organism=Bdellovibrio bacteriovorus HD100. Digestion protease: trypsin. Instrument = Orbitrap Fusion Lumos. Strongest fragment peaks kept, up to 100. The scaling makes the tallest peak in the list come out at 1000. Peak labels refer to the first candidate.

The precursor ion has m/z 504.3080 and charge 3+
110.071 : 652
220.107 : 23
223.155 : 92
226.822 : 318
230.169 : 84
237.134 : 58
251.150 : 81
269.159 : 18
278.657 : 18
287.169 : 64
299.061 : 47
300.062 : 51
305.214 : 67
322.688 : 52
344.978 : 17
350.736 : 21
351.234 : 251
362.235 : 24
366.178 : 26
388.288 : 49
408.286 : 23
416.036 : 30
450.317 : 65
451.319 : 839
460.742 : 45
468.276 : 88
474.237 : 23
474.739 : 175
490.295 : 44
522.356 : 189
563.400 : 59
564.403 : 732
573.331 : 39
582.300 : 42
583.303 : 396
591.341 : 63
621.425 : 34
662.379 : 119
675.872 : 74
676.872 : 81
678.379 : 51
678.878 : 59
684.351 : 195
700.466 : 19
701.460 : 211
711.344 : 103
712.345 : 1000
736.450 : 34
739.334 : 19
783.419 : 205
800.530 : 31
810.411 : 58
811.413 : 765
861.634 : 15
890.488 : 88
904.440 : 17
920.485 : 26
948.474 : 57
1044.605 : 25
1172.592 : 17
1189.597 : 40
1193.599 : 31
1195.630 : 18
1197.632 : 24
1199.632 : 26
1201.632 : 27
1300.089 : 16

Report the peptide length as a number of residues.
Peptide length = 9 residues.

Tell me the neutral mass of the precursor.
M = (m/z − 1.00728) × 3 = 1509.902 Da.

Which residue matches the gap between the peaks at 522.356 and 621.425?
The difference is 99.069, which corresponds to valine (V), residue mass 99.068.

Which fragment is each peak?
305.21 [cleaved tag]; 362.24 [b1]; 451.32 [y1]; 490.30 [b2]; 522.36 [y2]; 573.33 [b3-H2O]; 591.34 [b3]; 621.43 [y3]; 662.38 [b4]; 736.45 [y4]; 890.49 [b6]

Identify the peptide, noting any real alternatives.
[+304.2071]-GQTALDVAK[+304.2071], 0.99
Probably co-isolated: [+304.2071]-YDEVHLK[+304.2071] (3+, m/z 504.63): 564.40 [y2]; 583.30 [b2]; 701.46 [y3]; 712.35 [b3]; 800.53 [y4]; 811.41 [b4]; 948.47 [b5]; 1044.61 [y6]